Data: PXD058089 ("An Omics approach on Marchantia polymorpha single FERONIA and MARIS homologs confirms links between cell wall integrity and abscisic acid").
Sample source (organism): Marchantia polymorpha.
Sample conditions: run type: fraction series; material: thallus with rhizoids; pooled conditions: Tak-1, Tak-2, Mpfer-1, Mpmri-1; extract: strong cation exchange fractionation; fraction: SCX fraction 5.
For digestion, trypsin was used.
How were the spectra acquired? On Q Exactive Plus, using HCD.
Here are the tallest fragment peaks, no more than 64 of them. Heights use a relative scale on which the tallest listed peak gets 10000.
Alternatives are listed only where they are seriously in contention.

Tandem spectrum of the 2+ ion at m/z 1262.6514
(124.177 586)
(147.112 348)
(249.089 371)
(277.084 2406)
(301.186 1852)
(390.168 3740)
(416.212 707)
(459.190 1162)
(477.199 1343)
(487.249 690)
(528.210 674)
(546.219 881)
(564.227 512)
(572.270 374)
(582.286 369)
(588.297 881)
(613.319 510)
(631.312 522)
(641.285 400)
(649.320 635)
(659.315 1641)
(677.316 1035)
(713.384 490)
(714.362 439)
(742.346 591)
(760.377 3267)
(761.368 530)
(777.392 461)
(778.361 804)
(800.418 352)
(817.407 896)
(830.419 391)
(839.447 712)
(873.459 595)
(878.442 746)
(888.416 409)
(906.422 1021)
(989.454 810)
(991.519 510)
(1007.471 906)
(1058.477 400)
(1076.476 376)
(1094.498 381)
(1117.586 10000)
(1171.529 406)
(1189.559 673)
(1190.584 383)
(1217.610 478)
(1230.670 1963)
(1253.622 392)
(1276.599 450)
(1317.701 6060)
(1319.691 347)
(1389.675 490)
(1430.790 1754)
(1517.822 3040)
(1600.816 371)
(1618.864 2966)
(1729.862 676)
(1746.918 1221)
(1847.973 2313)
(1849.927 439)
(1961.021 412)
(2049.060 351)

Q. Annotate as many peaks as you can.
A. 147.112 -> y1; 249.089 -> a2; 277.084 -> b2; 301.186 -> y3; 390.168 -> b3; 416.212 -> y4; 459.190 -> b4-H2O; 477.199 -> b4; 487.249 -> y5; 546.219 -> b5-H2O; 564.227 -> b5; 588.297 -> y6; 613.319 -> b6-CH4SO; 649.320 -> a6; 677.316 -> b6; 714.362 -> b7-CH4SO; 760.377 -> y8; 778.361 -> b7; 873.459 -> y9; 888.416 -> b8-H2O; 906.422 -> b8; 989.454 -> b9-H2O; 1007.471 -> b9; 1094.498 -> b10; 1117.586 -> y11; 1230.670 -> y12; 1276.599 -> b12-H2O; 1317.701 -> y13; 1389.675 -> b13-H2O; 1430.790 -> y14; 1517.822 -> y15; 1618.864 -> y16; 1746.918 -> y17; 1847.973 -> y18

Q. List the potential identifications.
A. M[Oxidation]ELSSLTQTSISLPFITATADGPK
Assignment confidence: 99%
Alternative assignments: -

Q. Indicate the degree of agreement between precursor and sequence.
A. Using the theoretical m/z of 1262.6462, one obtains an error of +4.1 ppm.

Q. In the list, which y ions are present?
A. y1, y3, y4, y5, y6, y8, y9, y11, y12, y13, y14, y15, y16, y17 and y18.